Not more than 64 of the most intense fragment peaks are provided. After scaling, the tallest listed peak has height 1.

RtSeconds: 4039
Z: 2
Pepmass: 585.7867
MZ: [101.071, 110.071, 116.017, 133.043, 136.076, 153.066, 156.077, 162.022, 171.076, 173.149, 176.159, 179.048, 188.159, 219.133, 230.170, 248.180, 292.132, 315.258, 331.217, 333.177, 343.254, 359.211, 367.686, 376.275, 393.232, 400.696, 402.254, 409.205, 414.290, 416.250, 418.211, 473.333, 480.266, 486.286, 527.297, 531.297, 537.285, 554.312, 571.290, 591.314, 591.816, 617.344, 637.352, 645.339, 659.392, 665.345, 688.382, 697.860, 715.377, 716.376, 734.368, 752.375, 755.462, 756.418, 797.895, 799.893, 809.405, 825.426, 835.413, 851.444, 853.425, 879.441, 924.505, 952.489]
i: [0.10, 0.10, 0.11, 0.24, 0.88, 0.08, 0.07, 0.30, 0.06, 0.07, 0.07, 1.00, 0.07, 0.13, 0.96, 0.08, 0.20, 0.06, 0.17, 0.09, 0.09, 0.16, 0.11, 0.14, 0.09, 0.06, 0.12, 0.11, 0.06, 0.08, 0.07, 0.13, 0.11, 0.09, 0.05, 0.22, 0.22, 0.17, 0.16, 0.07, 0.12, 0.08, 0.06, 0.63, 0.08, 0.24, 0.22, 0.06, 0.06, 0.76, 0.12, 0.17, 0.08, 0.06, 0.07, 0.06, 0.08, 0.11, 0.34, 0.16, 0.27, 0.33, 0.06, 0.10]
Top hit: (tmt)-TAENAYIC(cam) [very strong]
Modifications: a TMT 6/10/11-plex tag on the N-terminus and carbamidomethylation on C8
Elemental formula: C47[13C]4H80N11[15N]O17S
Precursor error: -0.1 ppm
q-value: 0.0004
From protein: Lipocalin/cytosolic fatty-acid binding domain-containing protein (LOC106781327, A0A9L0T441)
Neutral mass: 1169.559 Da
Termini: one end was not made by the enzyme
Peaks accounted for: 179.048 y1; 230.170 intact tag; 136.076 immonium Y; 716.376 b5; 645.339 b4; 879.441 b6; 133.043 immonium C(cam); 688.382 a5; 531.297 b3; 292.132 y2; 331.217 b1; 851.444 a6; 402.254 b2; 617.344 a4

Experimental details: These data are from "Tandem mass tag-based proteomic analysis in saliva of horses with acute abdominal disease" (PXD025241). Species: Equus caballus. Sample conditions: material: saliva; mixed conditions: acute abdominal disease and healthy horses with pooled internal standard. Proteins were cut into peptides with trypsin. The instrument was Q Exactive Plus.